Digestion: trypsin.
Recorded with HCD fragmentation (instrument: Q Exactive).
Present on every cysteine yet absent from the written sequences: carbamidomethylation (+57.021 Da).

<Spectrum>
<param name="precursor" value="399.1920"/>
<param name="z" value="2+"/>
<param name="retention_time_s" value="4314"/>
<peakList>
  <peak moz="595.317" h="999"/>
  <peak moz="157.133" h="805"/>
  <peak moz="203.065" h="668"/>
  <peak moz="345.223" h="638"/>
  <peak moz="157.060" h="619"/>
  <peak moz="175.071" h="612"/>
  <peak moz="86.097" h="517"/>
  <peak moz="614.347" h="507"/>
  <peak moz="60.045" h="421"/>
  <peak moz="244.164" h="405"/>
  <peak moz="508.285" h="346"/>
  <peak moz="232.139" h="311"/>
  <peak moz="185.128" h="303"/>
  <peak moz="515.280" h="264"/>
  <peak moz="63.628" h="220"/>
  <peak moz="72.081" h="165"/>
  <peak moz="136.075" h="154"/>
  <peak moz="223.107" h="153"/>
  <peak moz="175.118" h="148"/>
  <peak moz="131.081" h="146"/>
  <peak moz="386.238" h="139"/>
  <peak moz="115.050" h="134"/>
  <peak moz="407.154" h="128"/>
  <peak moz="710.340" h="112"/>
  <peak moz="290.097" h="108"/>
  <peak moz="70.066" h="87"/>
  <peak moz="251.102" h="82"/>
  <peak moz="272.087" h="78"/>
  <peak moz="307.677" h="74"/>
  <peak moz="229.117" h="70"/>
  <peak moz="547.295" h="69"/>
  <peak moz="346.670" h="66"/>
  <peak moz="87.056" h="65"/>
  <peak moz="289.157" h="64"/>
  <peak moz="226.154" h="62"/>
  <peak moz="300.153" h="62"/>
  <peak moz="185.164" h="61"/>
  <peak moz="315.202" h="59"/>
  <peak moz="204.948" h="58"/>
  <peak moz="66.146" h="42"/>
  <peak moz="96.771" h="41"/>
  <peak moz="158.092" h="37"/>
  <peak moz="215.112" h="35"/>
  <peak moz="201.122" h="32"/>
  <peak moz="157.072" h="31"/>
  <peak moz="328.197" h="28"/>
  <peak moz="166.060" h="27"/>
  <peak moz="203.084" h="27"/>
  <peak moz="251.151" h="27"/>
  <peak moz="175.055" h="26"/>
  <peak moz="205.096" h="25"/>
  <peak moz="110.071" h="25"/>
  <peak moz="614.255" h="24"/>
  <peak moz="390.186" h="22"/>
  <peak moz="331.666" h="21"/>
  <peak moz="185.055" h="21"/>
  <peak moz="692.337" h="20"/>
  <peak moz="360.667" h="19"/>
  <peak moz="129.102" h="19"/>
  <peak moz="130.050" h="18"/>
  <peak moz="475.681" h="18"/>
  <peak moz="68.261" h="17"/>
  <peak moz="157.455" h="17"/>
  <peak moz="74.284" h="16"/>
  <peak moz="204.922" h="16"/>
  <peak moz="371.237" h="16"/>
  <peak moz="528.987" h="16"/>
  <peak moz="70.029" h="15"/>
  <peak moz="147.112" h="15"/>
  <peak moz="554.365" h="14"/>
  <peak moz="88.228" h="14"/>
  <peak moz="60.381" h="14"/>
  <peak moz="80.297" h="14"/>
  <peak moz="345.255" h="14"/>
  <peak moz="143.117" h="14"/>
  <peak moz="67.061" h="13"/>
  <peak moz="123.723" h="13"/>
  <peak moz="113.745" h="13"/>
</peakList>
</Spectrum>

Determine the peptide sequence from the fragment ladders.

In neutral form, the 2+ precursor at m/z 399.1920 has a mass of 796.369 Da.

y series, read from the C-terminus, starting from water plus a proton (19.018):
y1 175.118: +156.100 = R
y2 232.139: +57.021 = G
y3 345.223: +113.084 = L/I
y4 508.285: +163.062 = Y
y5 595.317: +87.032 = S
y6 710.340: +115.023 = D
Going from the last y ion to the whole peptide (MH+): 87.04 = S

b series, N-terminal end first, starting from the mass of a proton (1.007):
b2 203.065: +202.058 = a gap (could be A + M, or D + S, in either order)
b3 290.097: +87.032 = S

Answer: the peptide is SDSYLGR, with calculated mass 796.372 Da. Caveat: nothing in these steps tells L from I.

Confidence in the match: secure
Explained peaks: a1 (60.045) | L/I immonium (86.097) | Y immonium (136.075) | y1-NH3 (158.092) | a2 (175.071) | y1 (175.118) | b2-H2O (185.055) | b2 (203.065) | y2-NH3 (215.112) | SY-CO internal (223.107) | y2 (232.139) | SY internal (251.102) | b3-H2O (272.087) | y5-H2O++ (289.157) | b3 (290.097) | y3-NH3 (328.197) | y3 (345.223) | y6-H2O++ (346.670) | precursor-H2O++ (390.186) | y4 (508.285) | y5 (595.317) | y6-H2O (692.337) | y6 (710.340)